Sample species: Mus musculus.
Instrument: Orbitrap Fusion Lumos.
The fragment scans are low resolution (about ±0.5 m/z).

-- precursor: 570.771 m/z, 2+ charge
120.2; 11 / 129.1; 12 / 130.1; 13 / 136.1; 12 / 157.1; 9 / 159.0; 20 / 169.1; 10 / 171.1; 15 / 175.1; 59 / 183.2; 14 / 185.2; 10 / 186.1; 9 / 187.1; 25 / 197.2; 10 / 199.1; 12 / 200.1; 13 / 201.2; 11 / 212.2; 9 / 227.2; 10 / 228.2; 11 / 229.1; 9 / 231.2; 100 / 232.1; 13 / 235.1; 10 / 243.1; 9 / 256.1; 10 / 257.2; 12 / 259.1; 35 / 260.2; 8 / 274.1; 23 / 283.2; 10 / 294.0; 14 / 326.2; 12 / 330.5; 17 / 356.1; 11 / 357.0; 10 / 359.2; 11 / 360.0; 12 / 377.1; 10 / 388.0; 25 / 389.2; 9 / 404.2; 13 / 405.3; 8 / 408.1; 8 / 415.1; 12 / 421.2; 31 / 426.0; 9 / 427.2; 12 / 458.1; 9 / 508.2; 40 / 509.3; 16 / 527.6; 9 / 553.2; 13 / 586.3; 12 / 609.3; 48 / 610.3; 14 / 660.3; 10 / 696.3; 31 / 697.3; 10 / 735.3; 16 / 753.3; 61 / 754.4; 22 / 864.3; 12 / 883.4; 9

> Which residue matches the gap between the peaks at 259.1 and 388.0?
The residue mass of glutamate (E) is 129.0, which matches the gap of 128.9.

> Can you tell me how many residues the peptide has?
The peptide is 10 residues long.

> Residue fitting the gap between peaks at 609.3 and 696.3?
Gap: 87.0 | Match: serine (S) | Residue mass: 87.0

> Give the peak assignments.
231.2 (a2); 753.3 (y7); 175.1 (y1); 609.3 (y5); 508.2 (y4); 259.1 (b2); 421.2 (y3); 696.3 (y6); 388.0 (b3); 274.1 (y2); 754.4 (y7 isotope); 509.3 (y4 isotope); 610.3 (y5 isotope); 427.2 (b4-H2O); 864.3 (y8-H2O); 377.1 (y7^2); 256.1 (y2-H2O); 697.3 (y6 isotope); 157.1 (y1-H2O); 389.2 (b3 isotope)

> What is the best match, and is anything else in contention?
(-nh3)-QFEGSTSFVR
Conf.: almost certain, 99%

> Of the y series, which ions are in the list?
y1, y2, y3, y4, y5, y6 and y7.

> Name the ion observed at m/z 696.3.
m/z 696.3 represents y6, namely the last 6 residues (STSFVR), charge 1+.

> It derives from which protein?
Syntaxin-binding protein 6 (Stxbp6, Q8R3T5), residues 67 to 76.

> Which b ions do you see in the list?
b2 and b3.